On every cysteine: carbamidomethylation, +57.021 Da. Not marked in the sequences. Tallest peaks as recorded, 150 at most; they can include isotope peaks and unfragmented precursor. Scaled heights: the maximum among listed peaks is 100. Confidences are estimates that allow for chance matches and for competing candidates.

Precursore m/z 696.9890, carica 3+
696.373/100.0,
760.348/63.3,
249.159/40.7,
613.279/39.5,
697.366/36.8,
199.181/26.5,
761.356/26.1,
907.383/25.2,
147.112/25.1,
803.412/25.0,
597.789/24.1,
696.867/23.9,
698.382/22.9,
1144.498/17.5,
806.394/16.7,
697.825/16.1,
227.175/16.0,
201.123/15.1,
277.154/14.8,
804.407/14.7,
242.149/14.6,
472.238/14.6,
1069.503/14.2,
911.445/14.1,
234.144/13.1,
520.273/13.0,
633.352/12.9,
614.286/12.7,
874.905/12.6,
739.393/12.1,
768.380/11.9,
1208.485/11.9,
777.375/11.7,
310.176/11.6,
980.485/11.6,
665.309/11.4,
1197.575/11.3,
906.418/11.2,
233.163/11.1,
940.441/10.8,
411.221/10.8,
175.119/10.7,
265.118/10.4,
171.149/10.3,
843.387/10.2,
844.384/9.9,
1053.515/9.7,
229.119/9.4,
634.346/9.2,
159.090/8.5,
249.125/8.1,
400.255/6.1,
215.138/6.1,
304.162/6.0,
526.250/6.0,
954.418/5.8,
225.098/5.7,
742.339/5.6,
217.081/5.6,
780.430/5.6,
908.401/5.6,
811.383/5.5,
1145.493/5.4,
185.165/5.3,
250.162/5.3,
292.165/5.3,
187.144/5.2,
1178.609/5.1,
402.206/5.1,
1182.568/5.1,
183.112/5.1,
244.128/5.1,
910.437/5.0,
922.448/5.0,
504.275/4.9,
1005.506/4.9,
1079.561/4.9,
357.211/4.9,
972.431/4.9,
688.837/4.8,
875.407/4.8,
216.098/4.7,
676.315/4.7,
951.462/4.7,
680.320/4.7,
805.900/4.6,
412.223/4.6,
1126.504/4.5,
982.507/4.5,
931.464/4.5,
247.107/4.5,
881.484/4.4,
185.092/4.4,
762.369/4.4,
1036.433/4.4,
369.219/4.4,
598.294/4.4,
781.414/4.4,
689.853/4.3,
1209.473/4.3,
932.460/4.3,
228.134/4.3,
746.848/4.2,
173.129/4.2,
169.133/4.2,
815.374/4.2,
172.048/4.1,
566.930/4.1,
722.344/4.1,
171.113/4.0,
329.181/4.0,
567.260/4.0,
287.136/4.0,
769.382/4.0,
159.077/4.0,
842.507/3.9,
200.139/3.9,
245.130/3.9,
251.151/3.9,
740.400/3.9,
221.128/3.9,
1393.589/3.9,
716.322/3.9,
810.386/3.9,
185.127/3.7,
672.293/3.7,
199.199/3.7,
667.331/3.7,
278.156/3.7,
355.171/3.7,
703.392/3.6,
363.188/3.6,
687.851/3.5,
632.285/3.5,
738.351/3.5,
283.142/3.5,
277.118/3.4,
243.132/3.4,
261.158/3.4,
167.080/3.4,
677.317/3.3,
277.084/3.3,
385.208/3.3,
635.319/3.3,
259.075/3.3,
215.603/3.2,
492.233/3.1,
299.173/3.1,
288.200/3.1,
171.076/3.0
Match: IYKDIFTGDEM[Oxidation]FSDTYK, probability 99%
PTMs: oxidation on M11
Calculated mass: 2087.9398 Da
Explained intensity: 30%
Protein match: Translationally-controlled tumor protein homolog (100118434, A0A7M7H9E7)
Measured neutral mass: 2087.945 Da
Residues whose order the peaks leave open: I1-Y2, K3-D4, G8-D9
Ions assigned:
m/z 147.112: y1
m/z 249.159: a2
m/z 250.162: a2 13C
m/z 277.154: b2
m/z 278.156: b2 13C
m/z 292.165: y2-H2O
m/z 310.176: y2
m/z 357.211: internal KDI
m/z 411.221: y3
m/z 412.223: y3 13C
m/z 520.273: b4
m/z 526.250: y4
m/z 613.279: y5
m/z 614.286: y5 13C
m/z 633.352: b5
m/z 665.309: b11^2+
m/z 742.339: y6-H2O
m/z 760.348: y6
m/z 761.356: y6 13C
m/z 780.430: b6
m/z 843.387: y7-CH4SO
m/z 844.384: y7-CH4SO 13C
m/z 881.484: b7
m/z 907.383: y7
m/z 972.431: y8-CH4SO
m/z 1036.433: y8
m/z 1053.515: b9
m/z 1182.568: b10
m/z 1208.485: y10

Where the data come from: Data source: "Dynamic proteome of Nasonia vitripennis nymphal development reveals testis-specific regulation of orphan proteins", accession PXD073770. Sample organism: Nasonia vitripennis. Protease used: trypsin. The instrument in this experiment was Q Exactive HF.